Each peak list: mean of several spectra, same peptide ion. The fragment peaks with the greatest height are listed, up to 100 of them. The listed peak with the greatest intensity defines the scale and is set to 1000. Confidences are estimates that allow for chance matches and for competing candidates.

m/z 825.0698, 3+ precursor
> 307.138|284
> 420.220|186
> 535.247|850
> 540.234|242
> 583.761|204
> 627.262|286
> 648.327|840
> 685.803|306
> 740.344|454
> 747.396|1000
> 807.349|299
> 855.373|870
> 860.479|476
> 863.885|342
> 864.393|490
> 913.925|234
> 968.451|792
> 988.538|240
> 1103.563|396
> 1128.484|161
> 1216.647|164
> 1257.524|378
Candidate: HSSVESIDIC[Carbamidomethyl]EIDQLVIDIC[Carbamidomethyl]K
Certainty: high, 99%
Molecular formula: C104H173N27O38S2 | Theoretical neutral mass: 2472.1876 Da | Matched intensity: 95%
Interpreted peaks:
- 307.138: y2
- 420.220: y3
- 535.247: y4
- 540.234: b5
- 627.262: b6
- 648.327: y5
- 685.803: b12++
- 740.344: b7
- 747.396: y6
- 807.349: b14++
- 855.373: b8
- 860.479: y7
- 863.885: b15++
- 864.393: b15++ M+1
- 968.451: b9
- 988.538: y8
- 1103.563: y9
- 1128.484: b10
- 1216.647: y10
- 1257.524: b11

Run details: Taxon: Zea mays. Fragmentation technique: CID.